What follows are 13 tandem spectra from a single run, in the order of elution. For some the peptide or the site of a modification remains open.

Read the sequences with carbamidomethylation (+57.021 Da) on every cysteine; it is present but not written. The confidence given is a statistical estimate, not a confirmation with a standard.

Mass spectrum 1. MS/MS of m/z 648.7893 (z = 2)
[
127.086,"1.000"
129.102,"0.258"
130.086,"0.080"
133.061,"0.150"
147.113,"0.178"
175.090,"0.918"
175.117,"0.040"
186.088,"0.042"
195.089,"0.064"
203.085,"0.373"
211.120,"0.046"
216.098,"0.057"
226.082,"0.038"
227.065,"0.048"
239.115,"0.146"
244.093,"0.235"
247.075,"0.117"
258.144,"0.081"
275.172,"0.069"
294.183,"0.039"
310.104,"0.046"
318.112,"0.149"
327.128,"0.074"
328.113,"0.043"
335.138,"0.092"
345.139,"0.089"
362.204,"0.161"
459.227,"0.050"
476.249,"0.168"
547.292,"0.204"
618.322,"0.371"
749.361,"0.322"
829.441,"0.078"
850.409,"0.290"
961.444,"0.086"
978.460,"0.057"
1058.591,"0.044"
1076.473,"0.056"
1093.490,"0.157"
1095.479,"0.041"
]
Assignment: AMDQTMAANSQK picked at isotope +1 (confident, 99%)
PTMs: none | Chemical formula: C50H86N16O20S2 | Calculated mass: 1294.5646 Da | Order taken from the database: A1-M2
What each peak is:
| m/z | ion |
|---|---|
| 175.090 | a(2)+ |
| 203.085 | b(2)+ |
| 618.322 | y(6)+ |
| 749.361 | y(7)+ |
| 850.409 | y(8)+ |
| 129.102 | y(1)-H2O+ |
| 244.093 | internal DQ |
| 147.113 | y(1)+ |
| 476.249 | y(4)+ |
| 362.204 | y(3)+ |
| 1093.490 | y(10)+ |
| 318.112 | b(3)+ |
| 247.075 | internal MD |
| 345.139 | internal DQT |
| 961.444 | y(9)-NH3+ |
| 258.144 | y(2)-NH3+ |
| 130.086 | y(1)-NH3+ |
| 327.128 | internal DQT-H2O |
| 275.172 | y(2)+ |
| 978.460 | y(9)+ |
| 216.098 | internal SQ |
| 1076.473 | y(10)-NH3+ |
| 186.088 | internal AN |

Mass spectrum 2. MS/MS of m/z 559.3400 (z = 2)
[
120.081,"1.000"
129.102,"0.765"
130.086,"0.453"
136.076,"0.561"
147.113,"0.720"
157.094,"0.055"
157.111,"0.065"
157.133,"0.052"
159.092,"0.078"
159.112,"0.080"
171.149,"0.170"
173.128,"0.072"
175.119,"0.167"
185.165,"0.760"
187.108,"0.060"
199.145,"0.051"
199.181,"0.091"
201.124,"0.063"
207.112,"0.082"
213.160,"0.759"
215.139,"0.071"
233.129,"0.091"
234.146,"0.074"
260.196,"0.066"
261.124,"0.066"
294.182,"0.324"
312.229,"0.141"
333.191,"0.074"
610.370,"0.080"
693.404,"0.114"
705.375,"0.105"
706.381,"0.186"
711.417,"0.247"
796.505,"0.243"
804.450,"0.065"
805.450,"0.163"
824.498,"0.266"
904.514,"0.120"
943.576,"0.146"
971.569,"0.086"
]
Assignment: VLVVGAETLSK picked at isotope +2 (probable, 90%)
PTMs: none | Chemical formula: C50H90N12O16 | Calculated mass: 1114.6598 Da | Order taken from the database: V1-L2, G5-L9
What each peak is:
| m/z | ion |
|---|---|
| 129.102 | y(1)-H2O+ |
| 185.165 | a(2)+ |
| 213.160 | b(2)+ |
| 147.113 | y(1)+ |
| 130.086 | y(1)-NH3+ |
| 706.381 | y(7)+ iso1 |
| 805.450 | y(8)+ iso1 |
| 312.229 | b(3)+ |
| 705.375 | y(7)+ |
| 234.146 | y(2)+ |
| 804.450 | y(8)+ |

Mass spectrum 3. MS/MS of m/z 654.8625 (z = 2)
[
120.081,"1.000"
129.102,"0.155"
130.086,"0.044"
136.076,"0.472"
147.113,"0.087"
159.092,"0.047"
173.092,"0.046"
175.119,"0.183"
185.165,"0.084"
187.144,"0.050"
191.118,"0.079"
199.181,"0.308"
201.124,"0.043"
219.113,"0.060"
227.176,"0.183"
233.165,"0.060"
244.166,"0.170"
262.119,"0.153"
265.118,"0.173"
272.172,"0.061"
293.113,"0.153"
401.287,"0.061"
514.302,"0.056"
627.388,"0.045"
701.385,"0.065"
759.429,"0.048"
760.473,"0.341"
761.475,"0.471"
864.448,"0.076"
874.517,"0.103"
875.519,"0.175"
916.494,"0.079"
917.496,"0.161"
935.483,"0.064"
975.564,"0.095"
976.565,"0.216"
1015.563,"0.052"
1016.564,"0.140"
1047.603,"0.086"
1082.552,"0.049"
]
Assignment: GGFATNPYVIIR picked at isotope +1 (confident, 99%)
PTMs: none | Chemical formula: C61H94N16O16 | Calculated mass: 1306.7034 Da | Order taken from the database: G1-F3, P7-V9
What each peak is:
| m/z | ion |
|---|---|
| 120.081 | F immonium |
| 136.076 | Y immonium |
| 761.475 | y(6)+ iso1 |
| 760.473 | y(6)+ |
| 199.181 | internal II-CO |
| 976.565 | y(8)+ iso1 |
| 175.119 | y(1)+ |
| 227.176 | internal II |
| 875.519 | y(7)+ iso1 |
| 262.119 | b(3)+ |
| 874.517 | y(7)+ |
| 975.564 | y(8)+ |
| 191.118 | internal FA-CO |
| 401.287 | y(3)+ |
| 219.113 | internal FA |
| 173.092 | internal AT |

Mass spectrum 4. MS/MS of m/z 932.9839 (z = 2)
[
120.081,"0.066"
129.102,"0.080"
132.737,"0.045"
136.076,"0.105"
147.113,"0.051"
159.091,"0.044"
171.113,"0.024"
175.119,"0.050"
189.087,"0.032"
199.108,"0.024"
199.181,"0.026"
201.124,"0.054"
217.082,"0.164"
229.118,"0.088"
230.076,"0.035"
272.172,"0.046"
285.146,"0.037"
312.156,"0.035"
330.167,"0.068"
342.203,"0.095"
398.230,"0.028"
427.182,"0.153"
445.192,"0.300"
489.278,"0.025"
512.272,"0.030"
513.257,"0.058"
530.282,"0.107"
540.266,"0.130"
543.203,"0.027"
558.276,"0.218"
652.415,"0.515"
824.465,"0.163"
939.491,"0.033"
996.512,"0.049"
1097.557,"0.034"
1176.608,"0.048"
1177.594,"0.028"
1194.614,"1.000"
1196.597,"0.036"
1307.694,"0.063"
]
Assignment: NDLNTMSTVTSPIGVWK picked at isotope +2 (unlikely, 30%); DLTVENFESHKVVYGK (unlikely, 15%)
What each peak is (top candidate):
| m/z | ion |
|---|---|
| 129.102 | y(1)-H2O+ |
| 147.113 | y(1)+ |
| 159.091 | W immonium |
| 230.076 | b(2)+ |
| 489.278 | y(4)+ |

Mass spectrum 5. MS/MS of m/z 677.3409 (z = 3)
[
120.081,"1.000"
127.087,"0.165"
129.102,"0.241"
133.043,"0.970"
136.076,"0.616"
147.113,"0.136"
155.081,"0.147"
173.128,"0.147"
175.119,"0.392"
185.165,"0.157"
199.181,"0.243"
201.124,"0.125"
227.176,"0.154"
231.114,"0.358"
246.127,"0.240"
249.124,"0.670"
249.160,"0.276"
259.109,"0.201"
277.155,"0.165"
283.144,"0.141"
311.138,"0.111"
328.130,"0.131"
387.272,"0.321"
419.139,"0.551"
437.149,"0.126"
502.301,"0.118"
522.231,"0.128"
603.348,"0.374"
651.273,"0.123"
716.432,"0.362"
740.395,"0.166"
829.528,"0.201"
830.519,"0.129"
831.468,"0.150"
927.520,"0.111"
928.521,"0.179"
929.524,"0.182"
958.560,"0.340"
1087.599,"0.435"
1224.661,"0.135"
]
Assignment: EFCLGPTHEEIITDLVR picked at isotope +1 (confident, 99%)
PTMs: only the fixed ones | Chemical formula: C89H141N23O29S | Calculated mass: 2027.9986 Da | Order taken from the database: E1-C3, G5-T7, E10-I11, L15-V16
What each peak is:
| m/z | ion |
|---|---|
| 120.081 | F immonium |
| 133.043 | C(cam) immonium |
| 249.124 | a(2)+ |
| 419.139 | b(3)-H2O+ |
| 1087.599 | y(9)+ |
| 175.119 | y(1)+ |
| 603.348 | y(5)+ |
| 716.432 | y(6)+ |
| 958.560 | y(8)+ |
| 387.272 | y(3)+ |
| 199.181 | internal II-CO |
| 259.109 | b(2)-H2O+ |
| 740.395 | y(13)++ |
| 127.087 | internal GP-CO |
| 227.176 | internal II |
| 155.081 | internal GP |
| 1224.661 | y(10)+ |
| 437.149 | b(3)+ |
| 502.301 | y(4)+ |

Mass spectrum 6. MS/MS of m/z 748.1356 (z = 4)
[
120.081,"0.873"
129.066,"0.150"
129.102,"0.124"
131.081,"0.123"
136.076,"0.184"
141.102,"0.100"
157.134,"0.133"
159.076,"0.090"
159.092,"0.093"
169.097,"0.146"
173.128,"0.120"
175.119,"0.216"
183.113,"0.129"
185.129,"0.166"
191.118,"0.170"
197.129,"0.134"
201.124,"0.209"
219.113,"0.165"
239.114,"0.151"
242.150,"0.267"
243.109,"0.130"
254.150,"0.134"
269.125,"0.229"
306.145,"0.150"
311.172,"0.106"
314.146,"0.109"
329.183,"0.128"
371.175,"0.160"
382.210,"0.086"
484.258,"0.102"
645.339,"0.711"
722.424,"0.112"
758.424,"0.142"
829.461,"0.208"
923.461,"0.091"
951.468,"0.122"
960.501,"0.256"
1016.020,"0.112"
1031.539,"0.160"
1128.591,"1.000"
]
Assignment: GALSAFANQVAIHINDTHPAMAIPELMR picked at isotope +1 (probable, 90%)
PTMs: none | Chemical formula: C131H210N38O38S2 | Calculated mass: 2987.5110 Da | Order taken from the database: G1-A2, A5-I12, H13-H18, P24-M27
What each peak is:
| m/z | ion |
|---|---|
| 1128.591 | y(10)+ |
| 120.081 | F immonium |
| 645.339 | y(5)+ |
| 242.150 | b(3)+ |
| 960.501 | y(8)+ |
| 175.119 | y(1)+ |
| 201.124 | internal LS |
| 829.461 | y(7)+ |
| 191.118 | internal AF-CO |
| 185.129 | internal AL |
| 219.113 | internal AF |
| 1031.539 | y(9)+ |
| 371.175 | internal PAMA |
| 239.114 | internal TH |
| 306.145 | internal SAF |
| 129.066 | b(2)+ |
| 169.097 | internal PA |
| 758.424 | y(6)+ |
| 157.134 | internal AL-CO |
| 243.109 | internal NQ |
| 183.113 | internal LS-H2O |
| 329.183 | b(4)+ |
| 131.081 | internal SA-CO |
| 173.128 | internal LS-CO |
| 314.146 | internal ANQ |
| 311.172 | b(4)-H2O+ |
| 484.258 | internal PAMAI |
| 141.102 | internal PA-CO |
| 923.461 | y(16)++ |
| 159.076 | internal SA |
| 382.210 | b(5)-H2O+ |

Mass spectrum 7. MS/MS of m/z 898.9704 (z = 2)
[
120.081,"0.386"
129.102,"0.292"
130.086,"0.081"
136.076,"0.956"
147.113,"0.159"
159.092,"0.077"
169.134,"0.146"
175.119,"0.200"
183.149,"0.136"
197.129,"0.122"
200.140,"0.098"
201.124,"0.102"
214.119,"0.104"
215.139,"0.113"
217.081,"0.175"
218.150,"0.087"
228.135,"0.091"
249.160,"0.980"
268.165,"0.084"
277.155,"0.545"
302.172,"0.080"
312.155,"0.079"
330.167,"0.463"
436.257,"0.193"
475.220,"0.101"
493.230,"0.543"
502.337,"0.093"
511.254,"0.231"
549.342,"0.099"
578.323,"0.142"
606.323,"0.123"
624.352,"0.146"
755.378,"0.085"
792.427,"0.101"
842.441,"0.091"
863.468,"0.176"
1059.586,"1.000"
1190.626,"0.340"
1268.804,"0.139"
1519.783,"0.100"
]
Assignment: YITDIMPVANEIFAAK picked at isotope +1 (confident, 99%)
PTMs: none | Chemical formula: C83H130N18O24S | Calculated mass: 1794.9226 Da | Order taken from the database: Y1-I2, T3-D4, P7-V8, N10-E11, F13-A14
What each peak is:
| m/z | ion |
|---|---|
| 1059.586 | y(10)+ |
| 249.160 | a(2)+ |
| 136.076 | Y immonium |
| 277.155 | b(2)+ |
| 493.230 | b(4)+ |
| 330.167 | internal ITD |
| 120.081 | F immonium |
| 1190.626 | y(11)+ |
| 129.102 | y(1)-H2O+ |
| 511.254 | internal PVANE |
| 436.257 | y(4)+ |
| 863.468 | y(8)+ |
| 217.081 | internal TD |
| 147.113 | y(1)+ |
| 169.134 | internal PV-CO |
| 197.129 | internal PV |
| 215.139 | internal IT |
| 201.124 | y(2)-NH3+ |
| 792.427 | y(7)+ |
| 475.220 | b(4)-H2O+ |
| 1519.783 | y(14)+ |
| 549.342 | y(5)+ |
| 200.140 | y(2)-H2O+ |
| 218.150 | y(2)+ |
| 268.165 | internal PVA |
| 130.086 | y(1)-NH3+ |
| 312.155 | internal ITD-H2O |

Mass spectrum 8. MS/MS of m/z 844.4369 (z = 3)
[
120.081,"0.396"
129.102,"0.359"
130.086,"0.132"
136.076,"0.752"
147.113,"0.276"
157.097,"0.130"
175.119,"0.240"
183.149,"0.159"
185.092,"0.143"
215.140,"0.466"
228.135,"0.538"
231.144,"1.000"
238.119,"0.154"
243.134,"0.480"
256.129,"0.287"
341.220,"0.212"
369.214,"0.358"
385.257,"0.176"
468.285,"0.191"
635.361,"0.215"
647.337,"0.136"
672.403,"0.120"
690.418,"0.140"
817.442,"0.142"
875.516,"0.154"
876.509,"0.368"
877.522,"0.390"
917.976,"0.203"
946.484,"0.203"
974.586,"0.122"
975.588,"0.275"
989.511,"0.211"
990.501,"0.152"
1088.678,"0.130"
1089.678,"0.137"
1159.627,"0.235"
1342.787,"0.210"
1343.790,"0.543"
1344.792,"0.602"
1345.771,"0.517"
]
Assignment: EIIPANTPLTEEYIEAVLNSDAK picked at isotope +1 (possible, 60%)
What each peak is:
| m/z | ion |
|---|---|
| 136.076 | Y immonium |
| 243.134 | b(2)+ |
| 215.140 | a(2)+ |
| 129.102 | y(1)-H2O+ |
| 147.113 | y(1)+ |
| 946.484 | y(9)+ |
| 817.442 | y(8)+ |
| 647.337 | y(6)+ |
| 130.086 | y(1)-NH3+ |

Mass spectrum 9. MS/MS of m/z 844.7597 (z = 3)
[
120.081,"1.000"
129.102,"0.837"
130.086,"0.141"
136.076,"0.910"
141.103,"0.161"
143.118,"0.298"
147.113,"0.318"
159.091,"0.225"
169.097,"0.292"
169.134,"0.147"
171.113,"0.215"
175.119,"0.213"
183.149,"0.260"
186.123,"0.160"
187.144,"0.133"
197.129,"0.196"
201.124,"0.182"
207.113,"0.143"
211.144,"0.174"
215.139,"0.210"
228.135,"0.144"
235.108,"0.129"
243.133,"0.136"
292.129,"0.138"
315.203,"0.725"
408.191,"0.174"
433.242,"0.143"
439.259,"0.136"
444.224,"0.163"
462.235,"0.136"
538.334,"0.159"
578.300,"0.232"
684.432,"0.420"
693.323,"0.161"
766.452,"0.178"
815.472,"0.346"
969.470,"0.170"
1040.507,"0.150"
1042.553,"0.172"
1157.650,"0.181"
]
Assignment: AVSFGVPIPAFSNAMAYIDGLCTK picked at isotope +3 (possible, 45%); AVYAGVPIPAFSNAMAYIDGLCTK picked at isotope +3 (possible, 40%)
What each peak is (top candidate):
| m/z | ion |
|---|---|
| 120.081 | F immonium |
| 136.076 | Y immonium |
| 129.102 | y(1)-H2O+ |
| 147.113 | y(1)+ |
| 143.118 | a(2)+ |
| 578.300 | y(5)+ |
| 171.113 | b(2)+ |
| 408.191 | y(3)+ |
| 969.470 | y(8)+ |
| 444.224 | b(5)-H2O+ |
| 693.323 | y(6)+ |
| 1040.507 | y(9)+ |
| 130.086 | y(1)-NH3+ |
| 292.129 | internal SFG |
| 462.235 | b(5)+ |

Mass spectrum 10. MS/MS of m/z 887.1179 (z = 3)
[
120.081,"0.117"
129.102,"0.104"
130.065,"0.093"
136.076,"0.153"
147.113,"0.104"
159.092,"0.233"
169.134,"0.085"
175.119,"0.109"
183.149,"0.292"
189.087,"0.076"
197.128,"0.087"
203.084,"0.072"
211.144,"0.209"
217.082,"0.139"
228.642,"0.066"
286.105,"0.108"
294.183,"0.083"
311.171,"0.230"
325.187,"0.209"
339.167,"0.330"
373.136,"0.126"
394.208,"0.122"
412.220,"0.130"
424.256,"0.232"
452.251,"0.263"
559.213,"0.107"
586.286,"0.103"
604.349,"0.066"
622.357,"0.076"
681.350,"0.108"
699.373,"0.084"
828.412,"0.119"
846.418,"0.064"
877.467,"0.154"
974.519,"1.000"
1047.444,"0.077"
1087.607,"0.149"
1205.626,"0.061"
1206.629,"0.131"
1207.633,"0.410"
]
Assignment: DTSSWMEPLPLNSLLPPVYELEK picked at isotope +1 (probable, 90%)
PTMs: none | Chemical formula: C122H188N26O38S | Calculated mass: 2657.3299 Da | Order taken from the database: D1-T2, S3-L9, P10-L14, P17-V18, Y19-E22
What each peak is:
| m/z | ion |
|---|---|
| 974.519 | y(8)+ |
| 159.092 | W immonium |
| 325.187 | internal PLN |
| 877.467 | y(7)+ |
| 136.076 | Y immonium |
| 1087.607 | y(9)+ |
| 217.082 | b(2)+ |
| 412.220 | internal PLNS |
| 373.136 | b(4)-H2O+ |
| 286.105 | b(3)-H2O+ |
| 681.350 | y(5)+ |
| 559.213 | b(5)-H2O+ |
| 147.113 | y(1)+ |
| 129.102 | y(1)-H2O+ |
| 586.286 | internal PPVYE |
| 699.373 | internal PPVYEL |
| 294.183 | internal PPV |
| 1047.444 | b(9)+ |
| 622.357 | internal PLPLNS |
| 189.087 | a(2)+ |

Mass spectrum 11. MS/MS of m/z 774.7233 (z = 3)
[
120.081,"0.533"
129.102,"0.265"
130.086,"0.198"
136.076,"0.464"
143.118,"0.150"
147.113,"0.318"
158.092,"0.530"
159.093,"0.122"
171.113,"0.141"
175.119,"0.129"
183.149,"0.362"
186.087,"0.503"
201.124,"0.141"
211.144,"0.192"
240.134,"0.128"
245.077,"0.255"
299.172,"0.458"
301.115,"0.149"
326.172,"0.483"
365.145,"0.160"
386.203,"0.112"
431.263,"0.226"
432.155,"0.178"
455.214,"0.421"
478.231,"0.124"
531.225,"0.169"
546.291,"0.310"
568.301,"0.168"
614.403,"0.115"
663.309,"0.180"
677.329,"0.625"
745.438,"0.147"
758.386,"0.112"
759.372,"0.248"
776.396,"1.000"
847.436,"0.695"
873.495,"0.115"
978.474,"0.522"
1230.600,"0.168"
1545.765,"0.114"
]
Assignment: NALSYNLPIDELMAVMDNAVK picked at isotope +1 (confident, 99%)
PTMs: none | Chemical formula: C101H165N25O33S2 | Calculated mass: 2320.1443 Da | Order taken from the database: N1-A2, Y5-N6, P8-E11, N18-V20
What each peak is:
| m/z | ion |
|---|---|
| 776.396 | b(7)+ |
| 847.436 | y(8)+ |
| 677.329 | y(6)+ |
| 158.092 | a(2)+ |
| 978.474 | y(9)+ |
| 186.087 | b(2)+ |
| 326.172 | internal PID |
| 136.076 | Y immonium |
| 299.172 | b(3)+ |
| 455.214 | internal PIDE |
| 183.149 | internal LP-CO |
| 147.113 | y(1)+ |
| 546.291 | y(5)+ |
| 129.102 | y(1)-H2O+ |
| 245.077 | internal DE |
| 759.372 | b(7)-NH3+ |
| 431.263 | y(4)+ |
| 130.086 | y(1)-NH3+ |
| 211.144 | internal LP |
| 663.309 | b(6)+ |
| 432.155 | internal MDNA |
| 1230.600 | b(11)+ |
| 568.301 | internal PIDEL |
| 365.145 | internal SYN |
| 143.118 | internal AV-CO |
| 301.115 | internal DNA |
| 201.124 | internal LS |
| 171.113 | internal AV |
| 478.231 | internal LSYN |
| 1545.765 | b(14)+ |
| 386.203 | b(4)+ |
| 758.386 | b(7)-H2O+ |

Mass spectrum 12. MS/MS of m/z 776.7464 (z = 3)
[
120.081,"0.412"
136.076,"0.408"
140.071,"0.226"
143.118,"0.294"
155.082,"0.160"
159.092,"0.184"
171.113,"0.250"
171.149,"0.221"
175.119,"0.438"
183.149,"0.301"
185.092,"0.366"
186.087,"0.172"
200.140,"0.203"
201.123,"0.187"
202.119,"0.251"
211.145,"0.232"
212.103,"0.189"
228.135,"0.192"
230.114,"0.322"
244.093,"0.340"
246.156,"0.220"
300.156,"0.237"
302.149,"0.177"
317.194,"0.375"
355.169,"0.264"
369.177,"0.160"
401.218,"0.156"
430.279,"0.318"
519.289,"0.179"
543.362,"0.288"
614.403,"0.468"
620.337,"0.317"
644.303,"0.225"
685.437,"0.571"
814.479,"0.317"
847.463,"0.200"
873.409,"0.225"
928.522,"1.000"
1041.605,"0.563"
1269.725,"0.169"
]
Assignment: N[Deamidated]ALSVPAWLTADIQNLTGSVTR (possible, 45%)
What each peak is:
| m/z | ion |
|---|---|
| 175.119 | y(1)+ |
| 620.337 | y(6)+ |
| 300.156 | b(3)+ |
| 847.463 | y(8)+ |
| 159.092 | W immonium |
| 519.289 | y(5)+ |
| 369.177 | b(4)-H2O+ |

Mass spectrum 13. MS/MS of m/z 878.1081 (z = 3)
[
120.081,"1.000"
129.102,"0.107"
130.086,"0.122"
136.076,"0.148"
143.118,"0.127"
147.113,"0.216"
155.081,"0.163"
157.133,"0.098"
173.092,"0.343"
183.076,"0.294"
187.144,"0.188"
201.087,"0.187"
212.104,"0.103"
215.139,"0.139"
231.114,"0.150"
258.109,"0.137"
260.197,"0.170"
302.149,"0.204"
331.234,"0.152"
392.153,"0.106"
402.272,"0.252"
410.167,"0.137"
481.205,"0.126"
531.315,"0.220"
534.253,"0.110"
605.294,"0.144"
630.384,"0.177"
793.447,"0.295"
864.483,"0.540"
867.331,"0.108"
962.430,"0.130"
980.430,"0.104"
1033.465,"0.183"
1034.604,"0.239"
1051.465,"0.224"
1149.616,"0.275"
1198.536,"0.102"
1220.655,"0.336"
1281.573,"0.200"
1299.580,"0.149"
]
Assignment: EAGSTAAQEIAFTIADGIAYVEAAIK plus a sodium ion in place of a proton (+21.982 Da), site not determined (probable, 90%)
What each peak is:
| m/z | ion |
|---|---|
| 120.081 | F immonium |
| 864.483 | y(8)+ |
| 173.092 | a(2)+ |
| 1220.655 | y(12)+ |
| 793.447 | y(7)+ |
| 183.076 | b(2)-H2O+ |
| 1149.616 | y(11)+ |
| 402.272 | y(4)+ |
| 1051.465 | b(11)+ |
| 531.315 | y(5)+ |
| 147.113 | y(1)+ |
| 1281.573 | b(13)-H2O+ |
| 187.144 | internal TI-CO |
| 201.087 | b(2)+ |
| 1033.465 | b(11)-H2O+ |
| 630.384 | y(6)+ |
| 260.197 | y(2)+ |
| 331.234 | y(3)+ |
| 1299.580 | b(13)+ |
| 136.076 | Y immonium |
| 215.139 | internal TI |
| 258.109 | b(3)+ |
| 130.086 | y(1)-NH3+ |
| 129.102 | y(1)-H2O+ |
| 980.430 | b(10)+ |
| 1198.536 | b(12)+ |

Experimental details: Proteins were subjected to digestion with trypsin. Measured on Q Exactive HF (HCD).